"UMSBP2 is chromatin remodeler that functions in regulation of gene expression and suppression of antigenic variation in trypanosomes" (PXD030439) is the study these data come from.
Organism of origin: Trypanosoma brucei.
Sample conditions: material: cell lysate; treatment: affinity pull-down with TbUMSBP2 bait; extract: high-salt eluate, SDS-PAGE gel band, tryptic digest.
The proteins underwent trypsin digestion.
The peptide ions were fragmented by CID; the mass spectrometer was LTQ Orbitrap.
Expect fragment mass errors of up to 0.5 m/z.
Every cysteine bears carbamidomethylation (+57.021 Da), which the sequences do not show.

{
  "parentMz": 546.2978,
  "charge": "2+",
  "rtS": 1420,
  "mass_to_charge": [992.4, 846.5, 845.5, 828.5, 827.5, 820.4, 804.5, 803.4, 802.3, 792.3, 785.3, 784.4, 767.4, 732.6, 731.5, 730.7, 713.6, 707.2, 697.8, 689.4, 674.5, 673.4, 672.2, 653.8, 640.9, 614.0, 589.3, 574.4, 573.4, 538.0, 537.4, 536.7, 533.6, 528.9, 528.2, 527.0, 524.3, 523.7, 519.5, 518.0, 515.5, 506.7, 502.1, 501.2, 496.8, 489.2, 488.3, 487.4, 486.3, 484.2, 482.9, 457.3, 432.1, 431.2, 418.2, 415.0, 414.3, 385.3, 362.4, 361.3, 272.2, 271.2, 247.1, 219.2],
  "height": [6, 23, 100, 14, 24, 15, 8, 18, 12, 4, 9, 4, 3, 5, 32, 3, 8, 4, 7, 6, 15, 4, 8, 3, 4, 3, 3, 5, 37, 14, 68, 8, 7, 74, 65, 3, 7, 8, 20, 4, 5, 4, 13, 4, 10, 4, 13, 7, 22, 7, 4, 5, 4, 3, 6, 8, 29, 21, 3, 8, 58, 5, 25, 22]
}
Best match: VFNGTSTLPR
Estimated confidence: 99%
Formula: C48H78N14O15
Precursor error: +3.6 ppm
Explained intensity: 67%
From protein: DM10 domain-containing protein (Tb11.47.0006, Q387A9)
Protein positions: 732-741
Organism: Trypanosoma brucei
Neutral mass: 1090.581 Da
Order not shown by the fragments: P9-R10
Identified fragments: 272.2: y2, 385.3: y3, 486.3: y4, 573.4: y5, 674.5: y6, 731.5: y7, 845.5: y8, 992.4: y9, 496.8: y9(2+), 247.1: b2, 361.3: b3, 418.2: b4, 519.5: b5, 820.4: b8, 713.6: y7-18, 827.5: y8-18, 414.3: y8-18(2+), 501.2: b5-18, 502.1: b5-17, 589.3: b6-17, 689.4: b7-18, 802.3: b8-18, 803.4: b8-17, 219.2: a2, 537.4: p-18(2+), 487.4: y4 M+1, 574.4: y5 M+1, 732.6: y7 M+1, 804.5: b8-17 M+1, 828.5: y8-18 M+1, 846.5: y8 M+1